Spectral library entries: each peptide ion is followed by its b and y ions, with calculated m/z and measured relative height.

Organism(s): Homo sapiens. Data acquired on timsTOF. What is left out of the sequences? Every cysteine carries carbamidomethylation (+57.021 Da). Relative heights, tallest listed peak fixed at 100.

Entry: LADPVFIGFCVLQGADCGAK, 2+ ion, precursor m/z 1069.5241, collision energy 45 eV
275.171 Th, 45 = y3
435.202 Th, 70 = y4
496.277 Th, 27 = b5
550.229 Th, 28 = y5
643.345 Th, 100 = b6
678.288 Th, 50 = y7
756.429 Th, 31 = b7
806.346 Th, 42 = y8
813.451 Th, 53 = b8
919.430 Th, 48 = y9
960.519 Th, 21 = b9
1178.529 Th, 32 = y11
1219.618 Th, 23 = b11
1382.619 Th, 23 = y13
1460.761 Th, 20 = b13
1495.703 Th, 26 = y14
1517.782 Th, 22 = b14
1642.772 Th, 35 = y15

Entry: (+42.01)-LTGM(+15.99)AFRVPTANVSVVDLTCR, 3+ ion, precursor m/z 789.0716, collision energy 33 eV
335.150 Th, 50 = y2
436.197 Th, 50 = y3
475.242 Th, 45 = y8(2+)
549.281 Th, 52 = y4
659.335 Th, 92 = b12(2+)
664.308 Th, 51 = y5
679.312 Th, 53 = b6
708.869 Th, 85 = b13(2+)
716.367 Th, 61 = y13(2+)
752.385 Th, 33 = b14(2+)
763.377 Th, 100 = y6
801.919 Th, 63 = b15(2+)
835.413 Th, 58 = b7
843.951 Th, 54 = y15(2+)
851.453 Th, 33 = b16(2+)
862.445 Th, 35 = y7
908.967 Th, 95 = b17(2+)
934.482 Th, 46 = b8
949.477 Th, 33 = y8
1031.534 Th, 16 = b9
1048.546 Th, 50 = y9
1132.582 Th, 58 = b10
1162.589 Th, 39 = y10
1203.619 Th, 36 = b11
1317.662 Th, 41 = b12
1431.726 Th, 54 = y13

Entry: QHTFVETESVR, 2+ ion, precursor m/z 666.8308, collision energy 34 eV
266.125 Th, 20 = b2
361.219 Th, 22 = y3
367.172 Th, 16 = b3
490.262 Th, 30 = y4
514.241 Th, 13 = b4
591.310 Th, 100 = y5
613.309 Th, 64 = b5
720.352 Th, 46 = y6
742.352 Th, 7 = b6
819.421 Th, 91 = y7
966.489 Th, 94 = y8
1067.537 Th, 96 = y9
1158.543 Th, 17 = b10

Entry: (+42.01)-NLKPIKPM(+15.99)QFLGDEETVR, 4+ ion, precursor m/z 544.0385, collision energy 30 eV
274.187 Th, 39 = y2
375.235 Th, 52 = y3
504.278 Th, 51 = y4
554.813 Th, 100 = b9(2+)
597.293 Th, 40 = y10(2+)
628.347 Th, 59 = b10(2+)
633.320 Th, 85 = y5
713.400 Th, 38 = b12(2+)
719.338 Th, 44 = y12(2+)
748.347 Th, 53 = y6
770.913 Th, 27 = b13(2+)
805.369 Th, 44 = y7
918.453 Th, 39 = y8
980.560 Th, 66 = b8
1065.521 Th, 40 = y9

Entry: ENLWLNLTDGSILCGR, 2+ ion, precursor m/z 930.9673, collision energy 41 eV
232.140 Th, 22 = y2
244.093 Th, 29 = b2
357.177 Th, 84 = b3
392.171 Th, 11 = y3
505.255 Th, 45 = y4
543.256 Th, 84 = b4
618.339 Th, 32 = y5
656.340 Th, 62 = b5
705.371 Th, 25 = y6
762.393 Th, 42 = y7
770.383 Th, 17 = b6
877.420 Th, 54 = y8
883.467 Th, 41 = b7
978.467 Th, 100 = y9
984.515 Th, 17 = b8
1091.551 Th, 47 = y10
1099.542 Th, 22 = b9
1156.563 Th, 7 = b10
1205.594 Th, 66 = y11
1243.595 Th, 10 = b11
1318.678 Th, 38 = y12
1356.679 Th, 7 = b12
1469.763 Th, 12 = b13
1504.758 Th, 14 = y13
1617.842 Th, 13 = y14
1629.794 Th, 6 = b14

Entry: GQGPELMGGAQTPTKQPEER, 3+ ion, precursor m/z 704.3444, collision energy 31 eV
243.109 Th, 18 = b3
492.759 Th, 100 = y8(2+)
530.257 Th, 35 = y4
543.283 Th, 57 = y9(2+)
582.288 Th, 26 = b6
607.312 Th, 70 = y10(2+)
658.315 Th, 49 = y5
671.341 Th, 57 = y12(2+)
699.852 Th, 62 = y13(2+)
713.329 Th, 47 = b7
765.372 Th, 80 = y14(2+)
791.388 Th, 73 = b16(2+)
821.914 Th, 59 = y15(2+)
827.372 Th, 35 = b9
887.458 Th, 33 = y7
934.962 Th, 32 = y17(2+)
963.473 Th, 72 = y18(2+)
984.511 Th, 78 = y8
1127.515 Th, 48 = b12

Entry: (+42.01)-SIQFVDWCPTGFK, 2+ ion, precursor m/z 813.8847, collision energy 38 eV
243.134 Th, 12 = b2
294.181 Th, 19 = y2
351.203 Th, 16 = y3
371.193 Th, 45 = b3
452.250 Th, 11 = y4
518.261 Th, 51 = b4
549.303 Th, 35 = y5
617.329 Th, 100 = b5
709.334 Th, 75 = y6
732.356 Th, 15 = b6
895.413 Th, 13 = y7
918.436 Th, 7 = b7
1010.440 Th, 67 = y8
1078.466 Th, 15 = b8
1109.508 Th, 48 = y9
1256.577 Th, 15 = y10
1384.635 Th, 6 = y11

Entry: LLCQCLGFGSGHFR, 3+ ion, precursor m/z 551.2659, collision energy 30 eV
227.175 Th, 17 = b2
322.187 Th, 42 = y2
330.664 Th, 33 = y6(2+)
387.206 Th, 17 = b3
404.198 Th, 33 = y7(2+)
432.709 Th, 37 = y8(2+)
459.246 Th, 33 = y3
489.251 Th, 32 = y9(2+)
515.265 Th, 14 = b4
516.268 Th, 34 = y4
569.267 Th, 25 = y10(2+)
603.300 Th, 30 = y5
633.296 Th, 47 = y11(2+)
660.321 Th, 100 = y6
675.295 Th, 10 = b5
713.311 Th, 33 = y12(2+)
769.853 Th, 8 = y13(2+)
788.379 Th, 24 = b6
807.390 Th, 36 = y7
845.401 Th, 10 = b7
864.411 Th, 43 = y8
977.495 Th, 19 = y9
1137.526 Th, 31 = y10
1265.584 Th, 9 = y11

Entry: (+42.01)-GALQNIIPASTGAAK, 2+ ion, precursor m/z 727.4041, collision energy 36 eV
284.160 Th, 7 = b3
346.208 Th, 6 = y4
412.219 Th, 23 = b4
447.256 Th, 13 = y5
526.262 Th, 14 = b5
534.288 Th, 10 = y6
605.325 Th, 3 = y7
639.346 Th, 64 = b6
702.378 Th, 100 = y8
752.430 Th, 4 = b7
815.462 Th, 66 = y9
928.546 Th, 22 = y10
1042.589 Th, 13 = y11
1170.648 Th, 3 = y12

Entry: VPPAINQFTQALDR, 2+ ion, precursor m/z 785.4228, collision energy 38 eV
197.128 Th, 28 = b2
290.146 Th, 57 = y2
294.181 Th, 52 = b3
365.218 Th, 57 = b4
403.230 Th, 41 = y3
474.267 Th, 42 = y4
478.302 Th, 46 = b5
592.345 Th, 48 = b6
602.326 Th, 77 = y5
703.373 Th, 100 = y6
720.404 Th, 77 = b7
850.442 Th, 66 = y7
867.472 Th, 43 = b8
968.520 Th, 22 = b9
978.500 Th, 45 = y8
1092.543 Th, 92 = y9
1096.579 Th, 49 = b10
1167.616 Th, 36 = b11
1205.627 Th, 19 = y10
1276.664 Th, 20 = y11
1280.700 Th, 42 = b12
1373.717 Th, 69 = y12

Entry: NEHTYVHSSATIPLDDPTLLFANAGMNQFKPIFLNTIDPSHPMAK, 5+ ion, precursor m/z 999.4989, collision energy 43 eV
381.152 Th, 37 = b3
384.197 Th, 69 = y7(2+)
441.199 Th, 100 = b7(2+)
441.711 Th, 40 = y8(2+)
446.243 Th, 51 = y4
484.715 Th, 59 = b8(2+)
498.253 Th, 29 = y9(2+)
528.231 Th, 56 = b9(2+)
563.749 Th, 66 = b10(2+)
614.273 Th, 94 = b11(2+)
645.263 Th, 21 = b5
662.340 Th, 45 = y12(2+)
670.815 Th, 69 = b12(2+)
735.874 Th, 42 = y13(2+)
744.331 Th, 13 = b6
767.387 Th, 51 = y7
833.397 Th, 40 = b15(2+)
840.943 Th, 37 = y15(2+)
881.390 Th, 15 = b7
882.414 Th, 13 = y8
890.910 Th, 43 = b16(2+)
904.990 Th, 49 = y16(2+)
978.524 Th, 51 = y17(2+)
989.961 Th, 26 = b18(2+)
995.498 Th, 18 = y9
1046.503 Th, 50 = b19(2+)
1099.575 Th, 33 = y19(2+)
1103.045 Th, 26 = b20(2+)
1126.491 Th, 18 = b10
1165.095 Th, 49 = y20(2+)
1176.579 Th, 26 = b21(2+)
1193.606 Th, 19 = y21(2+)
1210.589 Th, 42 = y11
1212.098 Th, 24 = b22(2+)
1229.125 Th, 26 = y22(2+)
1286.146 Th, 26 = y23(2+)
1304.638 Th, 30 = b24(2+)
1321.665 Th, 38 = y24(2+)
1323.673 Th, 37 = y12
1340.623 Th, 30 = b12
1395.199 Th, 14 = y25(2+)
1451.741 Th, 38 = y26(2+)
1508.283 Th, 14 = y27(2+)
1519.719 Th, 47 = b28(2+)